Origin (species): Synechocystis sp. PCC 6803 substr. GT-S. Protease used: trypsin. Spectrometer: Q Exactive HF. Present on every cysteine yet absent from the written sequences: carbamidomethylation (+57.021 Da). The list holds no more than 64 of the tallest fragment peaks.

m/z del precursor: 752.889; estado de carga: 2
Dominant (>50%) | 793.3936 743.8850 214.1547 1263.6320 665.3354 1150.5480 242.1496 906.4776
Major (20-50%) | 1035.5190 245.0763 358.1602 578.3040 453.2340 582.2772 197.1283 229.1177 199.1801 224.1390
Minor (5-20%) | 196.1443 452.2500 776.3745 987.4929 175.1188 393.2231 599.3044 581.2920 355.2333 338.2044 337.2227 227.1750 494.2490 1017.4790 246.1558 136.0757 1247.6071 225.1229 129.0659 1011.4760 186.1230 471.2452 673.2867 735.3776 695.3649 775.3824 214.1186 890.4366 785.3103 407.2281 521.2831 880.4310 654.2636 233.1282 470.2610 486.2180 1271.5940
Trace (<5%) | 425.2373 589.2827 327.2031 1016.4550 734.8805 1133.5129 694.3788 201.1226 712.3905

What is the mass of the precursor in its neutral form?
Using (m/z − 1.00728) × 2, the mass is 1503.763 Da.

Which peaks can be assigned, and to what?
y1 175.1188
y2 246.1558
y3 393.2231
y4 521.2831
y5 578.3040
y6 665.3354
y7 793.3936
y8 906.4776
y9 1035.5190
y10 1150.5480
y11 1263.6320
b2 242.1496
b3 355.2333
b4 470.2610
b5 599.3044
b6 712.3905
y7-H2O 775.3824
y7-NH3 776.3745
y10-NH3 1133.5129
b2-H2O 224.1390
b2-NH3 225.1229
b3-H2O 337.2227
b3-NH3 338.2044
b4-H2O 452.2500
b4-NH3 453.2340
b5-H2O 581.2920
b5-NH3 582.2772
b6-H2O 694.3788
b6-NH3 695.3649
a2 214.1547
precursor-H2O++ 743.8850
internal-IL-CO 199.1801
internal-LD-CO 201.1226
internal-IL 227.1750
internal-LD 229.1177
internal-DE 245.0763
internal-LDE 358.1602
internal-ILDE 471.2452
internal-DEIQ 486.2180

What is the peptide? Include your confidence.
{"QILDEIQSGQFAR": "99%"}

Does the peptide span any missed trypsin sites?
None were missed.

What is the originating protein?
Ketol-acid reductoisomerase (NADP(+)) (ilvC, P29107), residues 277 to 289.

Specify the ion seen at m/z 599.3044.
The signal at m/z 599.3044 is annotated b5: the first 5 residues (QILDE), charge 1+.

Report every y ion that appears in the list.
y1, y2, y3, y4, y5, y6, y7, y8, y9, y10 and y11.